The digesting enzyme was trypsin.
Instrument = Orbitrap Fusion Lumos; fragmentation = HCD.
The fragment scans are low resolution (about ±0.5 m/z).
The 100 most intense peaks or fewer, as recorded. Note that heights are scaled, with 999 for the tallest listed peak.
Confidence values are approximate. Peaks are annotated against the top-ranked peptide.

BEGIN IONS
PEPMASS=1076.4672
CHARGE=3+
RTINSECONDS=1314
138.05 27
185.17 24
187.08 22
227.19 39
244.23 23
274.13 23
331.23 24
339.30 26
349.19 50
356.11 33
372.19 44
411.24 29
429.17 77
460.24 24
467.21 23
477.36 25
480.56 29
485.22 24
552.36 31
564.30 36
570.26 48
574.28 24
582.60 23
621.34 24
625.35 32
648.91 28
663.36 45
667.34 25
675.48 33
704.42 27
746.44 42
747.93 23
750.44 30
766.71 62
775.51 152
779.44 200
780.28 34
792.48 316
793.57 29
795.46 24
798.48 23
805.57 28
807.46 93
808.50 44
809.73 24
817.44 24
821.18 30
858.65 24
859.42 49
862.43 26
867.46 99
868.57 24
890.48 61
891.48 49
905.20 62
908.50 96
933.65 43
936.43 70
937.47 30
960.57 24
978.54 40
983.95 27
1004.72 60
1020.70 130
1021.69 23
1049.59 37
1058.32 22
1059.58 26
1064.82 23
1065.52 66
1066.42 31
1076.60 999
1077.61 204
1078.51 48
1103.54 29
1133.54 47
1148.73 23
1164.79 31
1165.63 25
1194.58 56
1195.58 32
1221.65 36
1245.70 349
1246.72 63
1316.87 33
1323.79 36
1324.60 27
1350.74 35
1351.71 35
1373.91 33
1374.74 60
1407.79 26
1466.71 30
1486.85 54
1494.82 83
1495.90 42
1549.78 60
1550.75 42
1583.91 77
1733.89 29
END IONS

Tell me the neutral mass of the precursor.
By the relation M = (m/z − 1.00728) × 3, M is 3226.380 Da.

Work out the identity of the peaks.
349.19 = y3 +SSR; 477.36 = y5 +GA; 663.36 = y7 +GE; 750.44 = y8 +S; 807.46 = y9 +G; 936.43 = y10 +E; 1065.52 = y11 +E; 1194.58 = y12 +E; 1549.78 = y15 +PEE; 775.51 = y15++; 1733.89 = y17 +PS; 867.46 = y17++; 1486.85 = y30++; 675.48 = b6; 978.54 = b9 +SES; 1221.65 = b12 +VSG; 1350.74 = b13 +E; 1407.79 = b14 +G; 704.42 = b14++; 1494.82 = b15 +S; 747.93 = b15++; 244.23 = y2-H2O; 331.23 = y3-H2O; 960.57 = b9-H2O; 1059.58 = b10-H2O; 1049.59 = a10; 808.50 = y9 M+1; 937.47 = y10 M+1; 1066.42 = y11 M+1; 1195.58 = y12 M+1; 1351.71 = b13 M+1; 1495.90 = b15 M+1; 1550.75 = y15 M+1

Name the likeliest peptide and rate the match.
RVGFSQSESVSGEGSPSPEEEEEGSGEGASSR
Reliability: high

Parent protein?
Periaxin (Prx, O55103), residues 1269 to 1300.

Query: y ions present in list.
y3, y5, y7, y8, y9, y10, y11, y12, y15, y17 and y30.